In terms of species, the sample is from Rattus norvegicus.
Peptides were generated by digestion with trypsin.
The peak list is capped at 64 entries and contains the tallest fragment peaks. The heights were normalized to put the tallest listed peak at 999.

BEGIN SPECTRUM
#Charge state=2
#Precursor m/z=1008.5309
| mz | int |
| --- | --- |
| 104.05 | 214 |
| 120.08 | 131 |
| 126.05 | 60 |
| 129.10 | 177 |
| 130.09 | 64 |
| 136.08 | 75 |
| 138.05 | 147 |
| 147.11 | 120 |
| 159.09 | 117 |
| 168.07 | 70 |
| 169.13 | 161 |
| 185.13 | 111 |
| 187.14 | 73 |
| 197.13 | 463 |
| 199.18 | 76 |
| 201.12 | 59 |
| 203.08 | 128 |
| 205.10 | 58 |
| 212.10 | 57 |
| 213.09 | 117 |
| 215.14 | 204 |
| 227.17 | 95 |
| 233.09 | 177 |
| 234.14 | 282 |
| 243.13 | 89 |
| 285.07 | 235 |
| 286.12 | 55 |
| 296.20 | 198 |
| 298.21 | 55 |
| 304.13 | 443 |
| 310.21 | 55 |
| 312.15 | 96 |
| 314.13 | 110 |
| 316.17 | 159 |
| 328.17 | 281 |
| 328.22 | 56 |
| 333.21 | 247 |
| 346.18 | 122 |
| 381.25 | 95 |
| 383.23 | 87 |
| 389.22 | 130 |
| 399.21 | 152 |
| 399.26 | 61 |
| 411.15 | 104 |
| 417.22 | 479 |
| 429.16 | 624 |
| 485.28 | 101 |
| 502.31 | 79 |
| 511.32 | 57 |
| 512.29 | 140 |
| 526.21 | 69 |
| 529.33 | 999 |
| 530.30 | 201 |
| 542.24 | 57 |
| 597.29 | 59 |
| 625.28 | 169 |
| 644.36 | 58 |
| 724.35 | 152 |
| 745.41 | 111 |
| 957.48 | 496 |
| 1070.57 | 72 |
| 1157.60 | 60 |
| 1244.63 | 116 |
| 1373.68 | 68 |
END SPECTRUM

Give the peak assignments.
529.33  y(5)
429.16  internal PDTD
957.48  y(9)
417.22  b(4)
197.13  b(2)-18
304.13  internal TMA
234.14  y(2)
328.17  b(3)-18
333.21  y(3)
104.05  immonium M
215.14  b(2)
530.30  b(5)
296.20  internal PVV
233.09  internal TM
129.10  y(1)-18
625.28  internal PDTDPV
316.17  internal MAL
399.21  b(4)-18
512.29  b(5)-18
389.22  a(4)
203.08  internal MA
346.18  b(3)
147.11  y(1)
213.09  internal PD
1244.63  y(12)
745.41  y(7)
185.13  internal AL
314.13  internal PDT
312.15  internal DPV
227.17  internal LL
243.13  internal LE
383.23  internal PVVS
502.31  a(5)
199.18  internal LL-28
187.14  a(2)
1070.57  y(10)
526.21  internal PDTDP
1373.68  y(13)
130.09  y(1)-17
1157.60  y(11)
201.12  internal SL
644.36  y(6)
205.10  internal TM-28
511.32  y(5)-18
298.21  internal ALL
286.12  internal TMA-18

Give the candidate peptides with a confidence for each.
ITMALLESSLPDTDPVVSK (near certain)